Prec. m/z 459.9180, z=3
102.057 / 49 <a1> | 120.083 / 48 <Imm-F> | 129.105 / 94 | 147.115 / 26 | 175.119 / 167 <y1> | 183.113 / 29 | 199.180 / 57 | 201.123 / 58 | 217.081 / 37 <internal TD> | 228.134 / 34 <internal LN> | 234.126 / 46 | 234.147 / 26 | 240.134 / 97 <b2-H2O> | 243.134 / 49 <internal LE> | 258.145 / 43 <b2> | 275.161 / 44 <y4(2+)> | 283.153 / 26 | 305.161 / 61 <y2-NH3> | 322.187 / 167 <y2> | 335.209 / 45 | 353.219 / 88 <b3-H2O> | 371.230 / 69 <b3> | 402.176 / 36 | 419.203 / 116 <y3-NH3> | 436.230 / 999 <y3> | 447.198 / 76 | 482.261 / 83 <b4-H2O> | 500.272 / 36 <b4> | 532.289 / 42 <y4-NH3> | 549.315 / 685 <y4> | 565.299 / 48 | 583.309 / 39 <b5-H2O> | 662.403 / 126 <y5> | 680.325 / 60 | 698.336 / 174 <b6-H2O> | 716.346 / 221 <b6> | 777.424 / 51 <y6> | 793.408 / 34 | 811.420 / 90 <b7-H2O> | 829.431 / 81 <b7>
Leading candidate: EKLETDLLNFR
Match probability: 0.99
PTMs: none; Molecular formula: C61H100N16O20; Calculated monoisotopic mass: 1376.7300 Da; Explained intensity: 85%; Bond coverage: 9 of 10; Source protein: Phenylalanine--tRNA ligase alpha subunit (pheS, Q7N3Q0); Location: 76-86; Species: Photorhabdus laumondii; Residues whose order the peaks leave open: E1-K2

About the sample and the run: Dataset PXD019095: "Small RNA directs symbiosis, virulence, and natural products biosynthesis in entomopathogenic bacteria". Sample from Photorhabdus laumondii. Cell pellets lysed in deoxycholate buffer, reduced with TCEP, alkylated with chloroacetamide, trypsin digested, desalted on C18 spin columns; nanoLC C18 30 min gradient on Q Exactive Plus, label-free quantification. Protein digestion was performed with trypsin.